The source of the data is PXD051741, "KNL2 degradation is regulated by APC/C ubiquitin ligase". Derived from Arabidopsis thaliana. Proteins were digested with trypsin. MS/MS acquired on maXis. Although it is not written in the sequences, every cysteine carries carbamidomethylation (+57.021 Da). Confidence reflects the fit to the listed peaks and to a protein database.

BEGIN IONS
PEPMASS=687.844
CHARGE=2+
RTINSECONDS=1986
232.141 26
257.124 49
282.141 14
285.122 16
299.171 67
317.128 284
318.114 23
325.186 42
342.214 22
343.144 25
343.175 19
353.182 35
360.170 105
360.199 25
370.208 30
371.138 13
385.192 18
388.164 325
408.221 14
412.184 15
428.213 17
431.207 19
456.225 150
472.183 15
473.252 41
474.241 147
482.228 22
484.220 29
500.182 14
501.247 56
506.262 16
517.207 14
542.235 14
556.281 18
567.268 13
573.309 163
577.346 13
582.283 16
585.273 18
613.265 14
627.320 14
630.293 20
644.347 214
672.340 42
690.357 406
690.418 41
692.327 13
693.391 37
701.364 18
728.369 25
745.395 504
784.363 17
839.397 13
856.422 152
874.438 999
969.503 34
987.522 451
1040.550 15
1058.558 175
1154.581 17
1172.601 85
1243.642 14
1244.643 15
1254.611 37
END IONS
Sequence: MANAIETAVNQGR (0.99)
Modifications: none | Formula: C55H95N19O20S | Calculated mass: 1373.6721 Da | Share of listed intensity explained: 78% | Bond coverage: 11 of 12 | Observed mass: 1373.673 Da
Fragment assignments: 232.141 -> y2+ | 360.199 -> y3+ | 474.241 -> y4+ | 573.309 -> y5+ | 644.347 -> y6+ | 745.395 -> y7+ | 874.438 -> y8+ | 987.522 -> y9+ | 1058.558 -> y10+ | 1172.601 -> y11+ | 1243.642 -> y12+ | 317.128 -> b3+ | 388.164 -> b4+ | 501.247 -> b5+ | 630.293 -> b6+ | 343.175 -> y3-NH3+ | 556.281 -> y5-NH3+ | 627.320 -> y6-NH3+ | 728.369 -> y7-NH3+ | 856.422 -> y8-H2O+ | 969.503 -> y9-H2O+ | 1040.550 -> y10-H2O+ | 1154.581 -> y11-H2O+ | 371.138 -> b4-NH3+ | 484.220 -> b5-NH3+ | 613.265 -> b6-NH3+ | 784.363 -> b8-H2O+ | 360.170 -> a4+ | 473.252 -> a5+ | 257.124 -> ANA internal | 299.171 -> NAI internal | 370.208 -> ANAI internal | 428.213 -> NAIE internal | 1244.643 -> y12+ iso1